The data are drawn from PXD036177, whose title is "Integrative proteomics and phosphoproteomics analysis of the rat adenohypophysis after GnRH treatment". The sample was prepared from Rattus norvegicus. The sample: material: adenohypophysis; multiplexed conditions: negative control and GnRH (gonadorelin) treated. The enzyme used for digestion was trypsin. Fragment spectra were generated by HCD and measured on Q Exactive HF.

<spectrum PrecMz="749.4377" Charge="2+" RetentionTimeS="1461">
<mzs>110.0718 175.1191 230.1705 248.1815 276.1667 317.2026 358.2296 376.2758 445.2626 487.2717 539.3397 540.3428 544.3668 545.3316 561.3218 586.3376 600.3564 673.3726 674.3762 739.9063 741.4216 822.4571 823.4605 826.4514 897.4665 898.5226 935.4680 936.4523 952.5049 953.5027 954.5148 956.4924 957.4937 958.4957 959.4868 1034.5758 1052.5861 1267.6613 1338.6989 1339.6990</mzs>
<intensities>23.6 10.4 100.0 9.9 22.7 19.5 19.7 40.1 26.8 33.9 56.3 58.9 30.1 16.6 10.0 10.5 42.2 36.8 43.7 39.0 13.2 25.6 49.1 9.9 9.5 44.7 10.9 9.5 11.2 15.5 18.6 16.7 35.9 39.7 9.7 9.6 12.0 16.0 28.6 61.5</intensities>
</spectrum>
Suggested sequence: (+229.16)-QELPEQPAK(+229.16) (confidence 99%)
Modified residues: a TMT 6/10/11-plex tag on the N-terminus and a TMT 6/10/11-plex tag on K9 | Precursor mass error: +0.3 ppm | Share of listed intensity explained: 31% | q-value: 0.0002 | Source protein: Nucleolar protein 1 (Nop2, D4ACW1) | Residues: 722-730 | Taxon: Rattus norvegicus | Observed mass: 1496.861 Da | Stretches of unproven order: P4-E5, P7-A8
Ion assignments:
230.1705  cleaved tag
358.2296  b1
376.2758  y1
487.2717  b2
544.3668  y3
600.3564  b3
826.4514  b5
898.5226  y6
954.5148  b6